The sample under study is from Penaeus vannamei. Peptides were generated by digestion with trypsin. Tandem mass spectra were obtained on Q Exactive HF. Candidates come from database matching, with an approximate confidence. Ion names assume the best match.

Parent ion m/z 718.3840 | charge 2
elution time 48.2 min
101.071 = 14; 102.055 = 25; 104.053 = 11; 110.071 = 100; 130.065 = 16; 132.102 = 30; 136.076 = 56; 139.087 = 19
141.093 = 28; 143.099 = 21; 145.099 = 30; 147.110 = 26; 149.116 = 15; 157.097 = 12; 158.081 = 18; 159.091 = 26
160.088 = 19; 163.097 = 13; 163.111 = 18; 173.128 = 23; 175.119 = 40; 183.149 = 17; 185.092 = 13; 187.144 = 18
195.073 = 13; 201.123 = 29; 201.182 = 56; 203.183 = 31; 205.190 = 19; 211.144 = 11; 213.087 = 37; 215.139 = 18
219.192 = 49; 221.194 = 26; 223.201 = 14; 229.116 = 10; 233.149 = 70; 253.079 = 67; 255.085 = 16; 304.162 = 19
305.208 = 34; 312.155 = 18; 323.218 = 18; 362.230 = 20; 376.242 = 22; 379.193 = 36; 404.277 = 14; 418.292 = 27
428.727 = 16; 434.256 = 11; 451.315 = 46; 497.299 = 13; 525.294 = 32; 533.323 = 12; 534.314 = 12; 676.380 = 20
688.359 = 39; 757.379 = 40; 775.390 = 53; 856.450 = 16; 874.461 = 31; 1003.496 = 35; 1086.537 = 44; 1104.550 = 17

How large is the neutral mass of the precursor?
1434.753 Da, calculated as (m/z − 1.00728) × 2.

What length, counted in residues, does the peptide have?
Its length is 10 residues.

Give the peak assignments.
132.102: y1, 233.149: y2, 362.230: b1, 525.294: b2, 688.359: b3, 775.390: b4, 874.461: b5, 1003.496: b6, 1104.550: b7, 215.139: y2-H2O, 757.379: b4-H2O, 856.450: b5-H2O, 1086.537: b7-H2O, 497.299: a2, 102.055: Imm-E, 136.076: Imm-Y

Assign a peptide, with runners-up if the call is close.
(+304.21)-GYYSVETVTL - confident, 99%